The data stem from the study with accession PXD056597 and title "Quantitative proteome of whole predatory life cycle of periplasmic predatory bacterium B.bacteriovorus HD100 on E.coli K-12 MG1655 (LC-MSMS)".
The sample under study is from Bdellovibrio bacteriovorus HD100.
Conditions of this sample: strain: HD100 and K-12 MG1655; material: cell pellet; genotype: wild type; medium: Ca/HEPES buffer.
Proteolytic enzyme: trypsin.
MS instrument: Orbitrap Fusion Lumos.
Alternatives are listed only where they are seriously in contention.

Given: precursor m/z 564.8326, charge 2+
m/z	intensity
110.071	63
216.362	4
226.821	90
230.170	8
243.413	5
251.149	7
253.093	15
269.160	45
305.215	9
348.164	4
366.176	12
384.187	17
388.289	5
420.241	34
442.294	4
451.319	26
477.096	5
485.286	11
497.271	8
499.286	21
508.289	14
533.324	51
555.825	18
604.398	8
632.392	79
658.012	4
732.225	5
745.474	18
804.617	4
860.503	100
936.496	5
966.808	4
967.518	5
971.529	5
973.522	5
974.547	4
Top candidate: [+304.2071]-DIVIDHL [0.99]
Elemental formula: C45[13C]7H86N10[15N]2O15 | Theoretical neutral mass: 1127.6511 Da | Error: -0.4 ppm | Share of listed intensity explained: 70% | Backbone bonds with an ion: 6 of 6 | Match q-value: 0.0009 | Source protein: Transcription factor CBF/NF-Y/archaeal histone domain-containing protein (Bd0055, Q6MRM1) | Location: 58-64 | Organism: Bdellovibrio bacteriovorus | Residues whose order the peaks leave open: none
Peak labels: 110.071 -> H immonium | 251.149 -> y2-H2O | 253.093 -> int(DH) | 269.160 -> y2 | 305.215 -> cleaved tag | 366.176 -> y3-H2O | 384.187 -> y3 | 420.241 -> b1 | 497.271 -> y4 | 499.286 -> b6++ | 533.324 -> b2 | 555.825 -> p-H2O++ | 604.398 -> a3 | 632.392 -> b3 | 745.474 -> b4 | 860.503 -> b5